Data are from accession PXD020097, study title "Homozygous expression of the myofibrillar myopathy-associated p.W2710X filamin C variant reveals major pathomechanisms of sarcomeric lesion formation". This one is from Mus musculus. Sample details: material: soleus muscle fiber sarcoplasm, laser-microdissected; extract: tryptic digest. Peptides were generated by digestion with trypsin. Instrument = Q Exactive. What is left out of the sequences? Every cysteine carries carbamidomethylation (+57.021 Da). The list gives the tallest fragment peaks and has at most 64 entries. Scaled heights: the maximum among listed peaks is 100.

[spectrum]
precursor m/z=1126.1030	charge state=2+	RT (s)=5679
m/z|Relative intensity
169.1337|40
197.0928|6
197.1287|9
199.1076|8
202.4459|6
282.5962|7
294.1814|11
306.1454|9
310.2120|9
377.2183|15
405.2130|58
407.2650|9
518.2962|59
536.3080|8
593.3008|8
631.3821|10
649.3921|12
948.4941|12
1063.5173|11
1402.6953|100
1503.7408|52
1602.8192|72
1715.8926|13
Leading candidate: EPPVLIVTPLEDQQVFVGDR (high, 90%)
Modifications: none; Molecular formula: C102H163N25O32; Calculated mass: 2250.1896 Da; Share of listed intensity explained: 94%; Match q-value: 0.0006; Protein match: Myosin-binding protein C, fast-type (Mybpc2, Q5XKE0); Residues: 338-357; Order not fixed by the main ion series: E1-L5, P9-E11, Q13-V15, F16-R20
Peak annotations: 169.1337 (PV-CO internal); 197.1287 (PV internal); 199.1076 (a2); 294.1814 (PPV internal); 306.1454 (b3-H2O); 310.2120 (PVL internal); 405.2130 (b4-H2O); 407.2650 (PPVL internal); 518.2962 (b5-H2O); 536.3080 (b5); 593.3008 (y5); 631.3821 (b6-H2O); 649.3921 (b6); 948.4941 (y8); 1063.5173 (y9); 1402.6953 (y12); 1503.7408 (y13); 1602.8192 (y14); 1715.8926 (y15)